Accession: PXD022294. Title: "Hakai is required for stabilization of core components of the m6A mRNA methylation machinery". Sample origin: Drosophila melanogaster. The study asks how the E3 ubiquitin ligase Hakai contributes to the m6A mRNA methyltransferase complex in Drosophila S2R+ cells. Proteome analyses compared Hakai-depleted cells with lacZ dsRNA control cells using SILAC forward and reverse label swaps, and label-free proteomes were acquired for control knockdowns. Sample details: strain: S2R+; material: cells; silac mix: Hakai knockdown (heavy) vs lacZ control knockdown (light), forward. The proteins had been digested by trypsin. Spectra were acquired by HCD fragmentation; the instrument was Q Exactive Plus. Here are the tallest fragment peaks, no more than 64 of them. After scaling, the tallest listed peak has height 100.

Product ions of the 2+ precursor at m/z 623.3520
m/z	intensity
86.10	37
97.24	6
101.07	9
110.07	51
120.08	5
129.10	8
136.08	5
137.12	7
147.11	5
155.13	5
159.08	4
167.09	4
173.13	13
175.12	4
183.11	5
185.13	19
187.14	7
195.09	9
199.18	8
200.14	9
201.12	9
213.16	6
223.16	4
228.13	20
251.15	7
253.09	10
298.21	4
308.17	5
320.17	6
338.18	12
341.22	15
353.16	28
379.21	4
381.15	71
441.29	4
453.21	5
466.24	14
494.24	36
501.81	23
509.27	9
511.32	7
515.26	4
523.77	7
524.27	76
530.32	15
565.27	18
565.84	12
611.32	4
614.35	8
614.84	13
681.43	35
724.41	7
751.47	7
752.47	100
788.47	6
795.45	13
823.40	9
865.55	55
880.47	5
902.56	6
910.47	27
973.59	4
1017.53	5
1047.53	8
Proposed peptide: DAGHIAGLNVLR(+10.01) 0.99
Molecular formula: C47[13C]6H90N14[15N]4O16 | Calculated mass: 1244.6865 Da | Backbone bonds with an ion: 9 of 11 | Precursor neutral mass: 1244.689 Da
Assigned peaks: 752.47 (y7), 381.15 (b4), 865.55 (y8), 110.07 (H immonium), 86.10 (L/I immonium), 494.24 (b5), 681.43 (y6), 353.16 (a4), 501.81 (y9++), 228.13 (LN internal), 185.13 (y1), 565.27 (b6), 530.32 (y10++), 341.22 (y6++), 466.24 (a5), 614.84 (prec-NH3++), 565.84 (y11++), 195.09 (GH internal), 200.14 (LN-CO internal), 251.15 (HI internal), 511.32 (y4), 213.16 (VL internal), 308.17 (GHI internal), 167.09 (GH-CO internal), 298.21 (y2), 159.08 (a2), 223.16 (HI-CO internal), 379.21 (AGHI internal)